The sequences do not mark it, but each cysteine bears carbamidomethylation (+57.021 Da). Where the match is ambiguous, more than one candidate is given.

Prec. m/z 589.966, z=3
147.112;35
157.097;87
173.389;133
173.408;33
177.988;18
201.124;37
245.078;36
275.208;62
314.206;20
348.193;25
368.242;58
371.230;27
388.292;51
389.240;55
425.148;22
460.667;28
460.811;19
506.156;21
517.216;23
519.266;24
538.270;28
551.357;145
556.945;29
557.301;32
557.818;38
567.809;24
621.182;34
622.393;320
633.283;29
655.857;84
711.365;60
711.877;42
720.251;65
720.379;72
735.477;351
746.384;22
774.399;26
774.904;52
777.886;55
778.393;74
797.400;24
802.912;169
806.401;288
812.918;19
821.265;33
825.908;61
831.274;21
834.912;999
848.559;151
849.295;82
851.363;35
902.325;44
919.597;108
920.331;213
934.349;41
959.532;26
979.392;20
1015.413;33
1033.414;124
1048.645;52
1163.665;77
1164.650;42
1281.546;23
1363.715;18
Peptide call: VGGDEM[Oxidation]DEAIIAYIKK
Confidence in the match: 99%
Mods: oxidation on M6; Formula: C77H126N18O27S; Calculated monoisotopic mass: 1766.8761 Da; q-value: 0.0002; Organism: Ferrimicrobium acidiphilum; Observed mass: 1766.876 Da; Stretches of unproven order: none
Fragment ions:
147.11	y1
275.21	y2
388.29	y3
551.36	y4
622.39	y5
735.48	y6
368.24	y6^2
848.56	y7
919.60	y8
1048.65	y9
1163.67	y10
655.86	y11^2
720.38	y12^2
777.89	y13^2
806.40	y14^2
834.91	y15^2
556.95	y15^3
157.10	b2
720.25	b7
849.30	b8
920.33	b9
1033.41	b10
711.37	y12-H2O^2
774.40	y14-CH4SO^2
797.40	y14-H2O^2
802.91	y15-CH4SO^2
825.91	y15-H2O^2
902.33	b9-H2O
1015.41	b10-H2O
245.08	internal DE
348.19	internal IAY
778.39	y13^2 13C

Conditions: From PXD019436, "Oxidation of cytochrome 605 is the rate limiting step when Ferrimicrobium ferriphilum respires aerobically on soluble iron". The analysed material came from Ferrimicrobium acidiphilum DSM 19497. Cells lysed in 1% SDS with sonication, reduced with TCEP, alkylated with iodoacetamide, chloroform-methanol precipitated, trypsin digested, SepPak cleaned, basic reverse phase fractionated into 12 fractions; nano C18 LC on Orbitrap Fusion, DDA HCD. Protein cleavage by trypsin. The mass spectrometer used was Orbitrap Fusion, with HCD as the fragmentation method.